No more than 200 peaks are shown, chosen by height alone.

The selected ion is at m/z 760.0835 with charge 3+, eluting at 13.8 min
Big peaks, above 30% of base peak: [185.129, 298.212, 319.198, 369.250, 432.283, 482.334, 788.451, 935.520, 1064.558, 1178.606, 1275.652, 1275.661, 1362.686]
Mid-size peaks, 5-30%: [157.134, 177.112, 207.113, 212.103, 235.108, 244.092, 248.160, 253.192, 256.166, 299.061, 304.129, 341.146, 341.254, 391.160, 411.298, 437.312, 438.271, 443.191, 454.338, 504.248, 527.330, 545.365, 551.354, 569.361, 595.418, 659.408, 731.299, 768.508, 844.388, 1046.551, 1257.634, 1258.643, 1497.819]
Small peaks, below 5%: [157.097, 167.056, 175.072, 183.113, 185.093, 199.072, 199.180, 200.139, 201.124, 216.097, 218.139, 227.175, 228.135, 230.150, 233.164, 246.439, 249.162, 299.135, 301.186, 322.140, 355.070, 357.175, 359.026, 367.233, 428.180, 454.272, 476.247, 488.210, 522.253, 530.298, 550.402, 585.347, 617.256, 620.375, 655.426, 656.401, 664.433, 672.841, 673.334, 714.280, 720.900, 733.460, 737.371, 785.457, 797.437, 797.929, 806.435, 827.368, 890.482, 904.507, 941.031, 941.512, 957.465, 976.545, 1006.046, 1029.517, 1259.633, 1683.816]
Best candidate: IALAILSSFSPNEFENIIATK
Posterior probability: 99%
Also possible: none close
Modifications: none | Chemical formula: C105H168N24O32 | Theoretical neutral mass: 2277.2256 Da | Share of listed intensity explained: 71% | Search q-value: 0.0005 | Protein's organism: Helicobacter pylori | Neutral mass: 2277.229 Da
Fragment matches: 1275.661 y11 | 369.250 b4 | 482.334 b5 | 935.520 y8 | 185.129 b2 | 298.212 b3 | 1362.686 y12 | 319.198 y3 | 788.451 y7 | 1064.558 y9 | 432.283 y4 | 1178.606 y10 | 341.146 internal-PNE | 659.408 y6 | 248.160 y2 | 212.103 internal-PN | 256.166 internal-ALA | 341.254 a4 | 157.134 a2 | 454.338 a5 | 595.418 b6 | 391.160 internal-NEF | 304.129 internal-SSF-H2O | 235.108 internal-SF | 244.092 internal-NE | 545.365 y5 | 411.298 internal-LAIL | 207.113 internal-SF-CO | 504.248 internal-FENI | 1046.551 y9-H2O | 731.299 internal-PNEFEN | 322.140 internal-SSF | 673.334 y12-NH3(2+) | 672.841 y12-H2O(2+) | 301.186 y3-H2O | 227.175 internal-IL | 230.150 y2-H2O | 428.180 internal-SPNE | 228.135 internal-NI | 664.433 b7-H2O | 357.175 internal-ENI | 617.256 internal-PNEFE | 199.180 internal-IL-CO | 299.135 internal-SPN | 249.162 y2 M+1 | 1683.816 y15 | 201.124 internal-LS | 185.093 internal-SP | 183.113 internal-LS-H2O | 216.097 internal-NE-CO | 175.072 internal-SS | 157.097 internal-SP-CO | 200.139 internal-NI-CO

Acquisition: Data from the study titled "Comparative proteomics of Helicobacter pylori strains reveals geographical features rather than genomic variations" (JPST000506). Experimental condition: organism: Helicobacter pylori. The digestion used trypsin.